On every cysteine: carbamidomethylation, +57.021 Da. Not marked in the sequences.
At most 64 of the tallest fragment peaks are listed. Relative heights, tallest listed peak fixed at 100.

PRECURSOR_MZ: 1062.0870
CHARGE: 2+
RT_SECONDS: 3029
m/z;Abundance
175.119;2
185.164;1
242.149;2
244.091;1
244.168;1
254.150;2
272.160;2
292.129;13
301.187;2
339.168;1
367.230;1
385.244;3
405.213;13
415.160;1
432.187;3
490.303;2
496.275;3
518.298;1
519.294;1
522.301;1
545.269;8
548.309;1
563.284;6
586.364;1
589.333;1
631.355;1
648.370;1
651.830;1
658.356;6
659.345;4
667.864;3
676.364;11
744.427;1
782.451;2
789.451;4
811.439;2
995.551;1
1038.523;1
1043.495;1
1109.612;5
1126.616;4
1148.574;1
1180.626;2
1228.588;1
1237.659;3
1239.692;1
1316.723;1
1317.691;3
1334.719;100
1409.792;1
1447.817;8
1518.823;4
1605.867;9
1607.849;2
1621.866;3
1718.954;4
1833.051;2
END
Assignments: [(175.119, "y1 +R"), (522.301, "y4 +TFV"), (782.451, "y6 +FL"), (995.551, "y9 +GGV"), (1109.612, "y11 +GG"), (1180.626, "y12 +A"), (1237.659, "y13 +G"), (1334.719, "y14 +P"), (667.864, "y14 2+"), (1447.817, "y15 +I"), (1518.823, "y16 +A"), (1605.867, "y17 +S"), (1718.954, "y18 +I"), (292.129, "b2 +YQ"), (405.213, "b3 +I"), (518.298, "b4 +I"), (676.364, "b6 +SA"), (789.451, "b7 +I"), (1316.723, "y14-H2O"), (1317.691, "y14-NH3"), (658.356, "b6-H2O"), (659.345, "b6-NH3"), (490.303, "a4"), (648.370, "a6"), (242.149, "internal-QI"), (254.150, "internal-ISA-H2O"), (272.160, "internal-ISA"), (385.244, "internal-IISA")]
Peptide candidates:
1) YQIISAIPGAGGGGVFLTFVR: 99%
Modified residues: none | Calculated monoisotopic mass: 2122.1575 Da | Error: +0.9 ppm | Matched intensity: 79% | Bond coverage: 13 of 20 | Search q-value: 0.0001 | Precursor neutral mass: 2122.159 Da

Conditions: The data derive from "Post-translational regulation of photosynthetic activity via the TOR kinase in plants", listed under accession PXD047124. The sample was sourced from Nicotiana benthamiana. Conditions of this sample: material: leaf; treatment: biotin labelling; extract: streptavidin enrichment of biotinylated proteins. The digestion used trypsin. Spectra were recorded on Q Exactive using HCD fragmentation.